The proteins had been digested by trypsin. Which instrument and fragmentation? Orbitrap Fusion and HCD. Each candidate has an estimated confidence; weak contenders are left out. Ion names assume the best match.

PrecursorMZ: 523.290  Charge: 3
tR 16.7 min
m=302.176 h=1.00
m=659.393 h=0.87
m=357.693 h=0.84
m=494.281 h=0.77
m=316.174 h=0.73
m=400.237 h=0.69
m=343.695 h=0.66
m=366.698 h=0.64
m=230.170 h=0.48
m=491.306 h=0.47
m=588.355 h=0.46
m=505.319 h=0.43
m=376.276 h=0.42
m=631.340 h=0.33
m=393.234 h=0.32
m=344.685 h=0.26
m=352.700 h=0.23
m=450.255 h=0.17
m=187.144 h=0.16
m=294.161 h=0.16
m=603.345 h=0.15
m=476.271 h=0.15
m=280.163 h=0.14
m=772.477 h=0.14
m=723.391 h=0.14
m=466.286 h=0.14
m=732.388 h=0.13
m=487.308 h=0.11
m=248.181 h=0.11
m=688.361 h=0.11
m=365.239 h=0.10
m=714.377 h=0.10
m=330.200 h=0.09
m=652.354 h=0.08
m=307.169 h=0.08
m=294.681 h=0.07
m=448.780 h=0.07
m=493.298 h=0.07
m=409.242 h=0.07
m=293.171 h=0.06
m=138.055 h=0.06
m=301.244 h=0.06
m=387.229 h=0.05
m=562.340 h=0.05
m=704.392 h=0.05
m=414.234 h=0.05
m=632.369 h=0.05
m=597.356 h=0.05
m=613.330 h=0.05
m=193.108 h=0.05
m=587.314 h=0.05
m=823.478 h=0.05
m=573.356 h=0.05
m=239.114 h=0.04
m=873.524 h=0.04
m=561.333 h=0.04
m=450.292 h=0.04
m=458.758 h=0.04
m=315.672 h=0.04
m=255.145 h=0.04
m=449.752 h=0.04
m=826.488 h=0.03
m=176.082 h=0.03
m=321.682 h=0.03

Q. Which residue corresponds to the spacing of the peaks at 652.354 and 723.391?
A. The gap amounts to 71.037; the matching residue is alanine (A) at residue mass 71.037.

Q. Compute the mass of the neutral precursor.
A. First m/z − 1.00728, then × 3: 1566.848 Da.

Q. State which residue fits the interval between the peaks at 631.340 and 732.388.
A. Difference 101.048, in line with threonine (T) (residue mass 101.048).

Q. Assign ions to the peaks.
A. 376.28 [y1], 505.32 [y2], 652.35 [y3], 723.39 [y4], 393.23 [b1], 494.28 [b2], 631.34 [b3], 316.17 [b3(2+)], 732.39 [b4], 366.70 [b4(2+)], 458.76 [b6(2+)], 487.31 [y2-18], 588.36 [y3-64], 659.39 [y4-64], 772.48 [y5-64], 873.52 [y6-64], 476.27 [b2-18], 613.33 [b3-18], 307.17 [b3-18(2+)], 714.38 [b4-18], 357.69 [b4-18(2+)], 414.23 [b5-18(2+)], 449.75 [b6-18(2+)], 365.24 [a1], 466.29 [a2], 603.35 [a3], 704.39 [a4], 239.11 [internal TH], 230.17 [cleaved tag]

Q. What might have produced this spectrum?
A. [TMT6plex]-YTHTIAM[Oxidation]EK[TMT6plex]
Confidence: near certain, 99%

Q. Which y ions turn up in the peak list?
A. y1, y2, y3 and y4.

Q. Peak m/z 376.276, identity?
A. m/z: 376.276 | Ion: y1 | Description: the last residue (K), charge 1+

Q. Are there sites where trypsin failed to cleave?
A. Zero.

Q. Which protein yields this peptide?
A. Polyribonucleotide nucleotidyltransferase 1, mitochondrial (Pnpt1, G3V6G7), residues 286 to 294.